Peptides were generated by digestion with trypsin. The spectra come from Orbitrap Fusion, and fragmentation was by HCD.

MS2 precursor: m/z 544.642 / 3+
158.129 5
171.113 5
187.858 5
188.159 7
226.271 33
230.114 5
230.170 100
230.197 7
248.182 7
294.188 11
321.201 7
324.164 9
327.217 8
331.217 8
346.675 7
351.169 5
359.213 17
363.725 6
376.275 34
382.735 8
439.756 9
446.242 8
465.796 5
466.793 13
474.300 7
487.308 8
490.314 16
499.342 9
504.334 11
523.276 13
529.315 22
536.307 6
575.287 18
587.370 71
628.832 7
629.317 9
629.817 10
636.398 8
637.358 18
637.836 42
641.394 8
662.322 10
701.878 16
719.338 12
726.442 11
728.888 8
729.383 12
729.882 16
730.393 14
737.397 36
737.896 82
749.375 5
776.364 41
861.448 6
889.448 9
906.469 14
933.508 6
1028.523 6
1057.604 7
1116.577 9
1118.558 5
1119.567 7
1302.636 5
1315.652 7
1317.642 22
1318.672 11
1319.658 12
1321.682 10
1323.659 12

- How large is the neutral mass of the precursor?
  Neutral mass = 3 × (m/z − 1.00728) = 1630.904 Da.

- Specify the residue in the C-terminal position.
  Lysine, symbol K.

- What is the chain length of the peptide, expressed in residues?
  It has 11 residues.

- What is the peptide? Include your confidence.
  (tmt)-ESESGGLRPNK(tmt)
ID confidence: secure, 99%

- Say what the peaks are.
  230.170 cleaved tag, 587.370 y3, 776.364 b6, 376.275 y1, 529.315 y8^2+, 637.358 y10^2+, 575.287 b3, 359.213 b1, 490.314 y2, 523.276 b8^2+, 719.338 b5, 294.188 y3^2+, 726.442 y4-NH3, 662.322 b4, 889.448 b7, 446.242 b2, 331.217 a1, 628.832 b10^2+, 363.725 y4-NH3^2+, 1028.523 b8-NH3, 861.448 a7